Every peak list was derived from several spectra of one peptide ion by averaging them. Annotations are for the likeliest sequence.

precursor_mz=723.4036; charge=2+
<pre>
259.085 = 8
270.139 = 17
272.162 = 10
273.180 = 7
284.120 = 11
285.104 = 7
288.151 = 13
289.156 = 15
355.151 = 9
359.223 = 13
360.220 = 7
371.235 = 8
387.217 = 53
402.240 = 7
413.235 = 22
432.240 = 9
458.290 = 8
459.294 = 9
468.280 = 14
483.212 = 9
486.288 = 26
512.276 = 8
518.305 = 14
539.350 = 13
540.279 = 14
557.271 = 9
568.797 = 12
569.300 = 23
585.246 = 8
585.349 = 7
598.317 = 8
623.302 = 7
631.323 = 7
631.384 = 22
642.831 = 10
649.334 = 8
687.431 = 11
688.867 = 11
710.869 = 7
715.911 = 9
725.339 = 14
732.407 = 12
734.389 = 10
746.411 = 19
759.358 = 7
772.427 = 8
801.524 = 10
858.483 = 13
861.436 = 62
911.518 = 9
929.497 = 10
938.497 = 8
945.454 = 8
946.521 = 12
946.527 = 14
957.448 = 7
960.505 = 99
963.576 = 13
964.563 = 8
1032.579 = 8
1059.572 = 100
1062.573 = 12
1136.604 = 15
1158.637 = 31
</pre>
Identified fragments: 270.139 is b3-18, 288.151 is b3, 359.223 is a4, 360.220 is internal LFV, 371.235 is y3, 387.217 is b4, 413.235 is internal VVVD, 458.290 is a5, 468.280 is b5-18, 486.288 is b5, 518.305 is y4, 585.349 is b6, 631.384 is y5, 746.411 is y6, 861.436 is y7, 960.505 is y8, 1059.572 is y9, 1158.637 is y10
Call: SSIVVVDDLFVPR [0.99]
Modified residues: none
Intensity explained: 54%
Stretches of unproven order: S1-I3, V11-R13

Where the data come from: The biological material was derived from Zea mays. How were the ions fragmented? By CID.